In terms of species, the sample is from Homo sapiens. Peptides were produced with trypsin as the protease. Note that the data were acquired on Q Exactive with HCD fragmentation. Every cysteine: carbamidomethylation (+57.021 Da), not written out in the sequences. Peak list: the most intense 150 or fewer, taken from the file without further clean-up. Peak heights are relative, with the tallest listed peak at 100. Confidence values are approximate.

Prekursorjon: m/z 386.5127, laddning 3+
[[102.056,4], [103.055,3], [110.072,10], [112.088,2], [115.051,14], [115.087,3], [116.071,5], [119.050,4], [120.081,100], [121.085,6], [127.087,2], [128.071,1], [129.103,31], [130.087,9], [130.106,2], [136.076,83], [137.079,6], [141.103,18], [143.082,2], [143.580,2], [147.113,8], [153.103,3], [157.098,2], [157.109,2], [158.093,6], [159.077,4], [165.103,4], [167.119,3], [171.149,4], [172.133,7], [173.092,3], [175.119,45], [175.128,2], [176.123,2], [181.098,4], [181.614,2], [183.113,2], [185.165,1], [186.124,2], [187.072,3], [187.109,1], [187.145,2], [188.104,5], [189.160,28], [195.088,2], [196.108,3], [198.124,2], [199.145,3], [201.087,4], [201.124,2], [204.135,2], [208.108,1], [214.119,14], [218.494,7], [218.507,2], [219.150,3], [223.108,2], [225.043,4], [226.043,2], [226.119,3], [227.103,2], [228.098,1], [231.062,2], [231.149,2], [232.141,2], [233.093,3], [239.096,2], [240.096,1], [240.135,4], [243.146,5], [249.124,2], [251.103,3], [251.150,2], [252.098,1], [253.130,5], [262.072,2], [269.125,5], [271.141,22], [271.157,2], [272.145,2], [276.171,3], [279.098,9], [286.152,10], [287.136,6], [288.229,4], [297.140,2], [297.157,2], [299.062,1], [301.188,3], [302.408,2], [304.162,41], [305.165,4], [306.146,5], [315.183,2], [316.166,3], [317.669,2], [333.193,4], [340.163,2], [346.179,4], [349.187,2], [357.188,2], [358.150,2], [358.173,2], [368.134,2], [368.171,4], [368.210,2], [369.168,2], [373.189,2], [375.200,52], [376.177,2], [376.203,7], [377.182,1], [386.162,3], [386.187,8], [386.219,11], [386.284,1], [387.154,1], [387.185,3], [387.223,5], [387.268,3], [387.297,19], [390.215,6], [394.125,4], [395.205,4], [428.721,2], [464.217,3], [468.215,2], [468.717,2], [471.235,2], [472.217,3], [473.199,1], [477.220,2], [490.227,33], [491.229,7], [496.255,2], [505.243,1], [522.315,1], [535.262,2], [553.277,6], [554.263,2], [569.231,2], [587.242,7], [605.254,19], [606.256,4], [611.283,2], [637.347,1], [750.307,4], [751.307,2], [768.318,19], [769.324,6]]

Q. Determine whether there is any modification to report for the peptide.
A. Yes, as follows: a diglycine remnant of ubiquitin on K2.

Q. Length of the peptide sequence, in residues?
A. Residues: 8.

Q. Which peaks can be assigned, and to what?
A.
ion	m/z
y1	175.119
y2	304.162
y3	375.200
y3 2+	188.104
y4	490.227
y5	605.254
y6	768.318
b2	390.215
b3	553.277
y1-H2O	157.109
y1-NH3	158.093
y2-H2O	286.152
y2-NH3	287.136
y2-H2O 2+	143.580
y3-H2O	357.188
y3-NH3	358.173
y4-H2O	472.217
y4-NH3	473.199
y5-H2O	587.242
y6-H2O	750.307
b2-NH3	373.189
b3-H2O	535.262
int. DA-CO	159.077
int. AE-CO	173.092
int. DA	187.072
int. AE	201.087
int. DD	231.062
int. YD-CO	251.103
int. YD	279.098
int. YDD	394.125
imm. E	102.056
imm. R-NH3	112.088
imm. F	120.081
imm. Y	136.076
imm. F M+1	121.085
imm. Y M+1	137.079
y1 M+1	176.123
y2 M+1	305.165
y3 M+1	376.203
y4 M+1	491.229
y5 M+1	606.256
y6-H2O M+1	751.307
y6 M+1	769.324

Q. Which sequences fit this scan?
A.
* FK[GG]YDDAER (98%)

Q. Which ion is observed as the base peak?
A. The ion imm. F gives the peak at m/z 120.081; it corresponds to the immonium ion of phenylalanine.